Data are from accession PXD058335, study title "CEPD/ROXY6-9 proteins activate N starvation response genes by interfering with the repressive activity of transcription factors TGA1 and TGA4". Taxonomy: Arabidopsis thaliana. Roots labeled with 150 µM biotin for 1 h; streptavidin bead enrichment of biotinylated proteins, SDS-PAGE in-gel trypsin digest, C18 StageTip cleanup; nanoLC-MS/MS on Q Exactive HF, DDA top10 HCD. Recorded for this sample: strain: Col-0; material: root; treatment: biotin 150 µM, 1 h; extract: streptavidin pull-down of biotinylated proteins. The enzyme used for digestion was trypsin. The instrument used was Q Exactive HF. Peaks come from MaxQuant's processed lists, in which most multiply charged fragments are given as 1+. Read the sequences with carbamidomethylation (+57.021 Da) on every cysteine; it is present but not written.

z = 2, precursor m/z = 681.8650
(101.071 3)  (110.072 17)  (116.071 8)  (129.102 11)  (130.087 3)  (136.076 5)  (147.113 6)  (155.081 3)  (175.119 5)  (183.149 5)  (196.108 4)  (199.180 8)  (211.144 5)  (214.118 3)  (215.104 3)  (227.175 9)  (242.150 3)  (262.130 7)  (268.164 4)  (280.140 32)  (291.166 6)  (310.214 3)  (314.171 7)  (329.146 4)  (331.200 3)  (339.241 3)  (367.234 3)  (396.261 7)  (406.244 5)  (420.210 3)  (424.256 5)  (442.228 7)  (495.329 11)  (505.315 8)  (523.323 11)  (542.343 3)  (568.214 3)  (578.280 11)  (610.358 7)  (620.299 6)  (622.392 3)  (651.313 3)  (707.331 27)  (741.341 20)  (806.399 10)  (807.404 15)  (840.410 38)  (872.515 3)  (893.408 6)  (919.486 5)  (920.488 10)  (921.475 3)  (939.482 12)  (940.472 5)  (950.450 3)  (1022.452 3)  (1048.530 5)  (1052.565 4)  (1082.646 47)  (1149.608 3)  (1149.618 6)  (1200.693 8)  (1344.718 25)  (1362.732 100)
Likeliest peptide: K(fo)GPLVVYGTEGSK
How sure: 45%
Alternative assignments: (fo)-KGPLVVYGTEGSK (prob. 35%)
Measured neutral mass: 1361.715 Da
Ions assigned for the first candidate: 129.102 [a1], 130.087 [y1-NH3], 136.076 [imm Y], 147.113 [y1], 196.108 [b2-H2O], 214.118 [b2], 268.164 [internal-GPL], 291.166 [y3], 310.214 [internal-PLV], 367.234 [internal-GPLV], 396.261 [a4], 406.244 [b4-H2O], 420.210 [y4], 424.256 [b4], 495.329 [a5], 505.315 [b5-H2O], 523.323 [b5], 578.280 [y6], 622.392 [b6], 741.341 [y7], 840.410 [y8], 921.475 [y9-H2O], 939.482 [y9], 1052.565 [y10], 1149.618 [y11], 1362.732 [prec]